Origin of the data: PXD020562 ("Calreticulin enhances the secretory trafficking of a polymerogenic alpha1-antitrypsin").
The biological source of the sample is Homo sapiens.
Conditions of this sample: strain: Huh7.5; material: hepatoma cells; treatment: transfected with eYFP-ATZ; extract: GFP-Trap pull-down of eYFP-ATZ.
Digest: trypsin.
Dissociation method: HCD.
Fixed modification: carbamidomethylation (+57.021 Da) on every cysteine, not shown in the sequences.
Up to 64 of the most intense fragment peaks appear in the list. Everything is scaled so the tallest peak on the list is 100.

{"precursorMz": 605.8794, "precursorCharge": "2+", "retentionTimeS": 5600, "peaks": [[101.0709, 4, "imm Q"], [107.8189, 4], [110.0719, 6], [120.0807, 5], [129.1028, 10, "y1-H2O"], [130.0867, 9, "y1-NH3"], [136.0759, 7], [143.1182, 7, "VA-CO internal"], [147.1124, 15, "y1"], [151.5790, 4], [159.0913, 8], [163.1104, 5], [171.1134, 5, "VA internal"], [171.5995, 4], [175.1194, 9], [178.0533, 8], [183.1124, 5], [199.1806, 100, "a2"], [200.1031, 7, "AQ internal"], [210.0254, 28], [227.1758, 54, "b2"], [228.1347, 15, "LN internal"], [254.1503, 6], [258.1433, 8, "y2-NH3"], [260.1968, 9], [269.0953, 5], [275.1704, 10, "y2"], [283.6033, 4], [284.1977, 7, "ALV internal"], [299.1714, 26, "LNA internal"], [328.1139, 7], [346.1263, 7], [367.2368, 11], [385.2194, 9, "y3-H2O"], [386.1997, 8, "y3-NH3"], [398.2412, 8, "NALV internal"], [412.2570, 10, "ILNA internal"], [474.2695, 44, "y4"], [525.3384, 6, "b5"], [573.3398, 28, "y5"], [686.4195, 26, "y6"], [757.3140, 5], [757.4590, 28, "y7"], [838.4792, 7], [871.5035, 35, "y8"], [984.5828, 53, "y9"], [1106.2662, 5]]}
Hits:
1. IILNALVAQQK	near certain
Mods: none | Formula: C55H99N15O15 | Mass error: -0.2 ppm | Share of listed intensity explained: 77% | Bond coverage: 8 of 10 | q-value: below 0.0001 | Residues whose order the peaks leave open: A8-Q9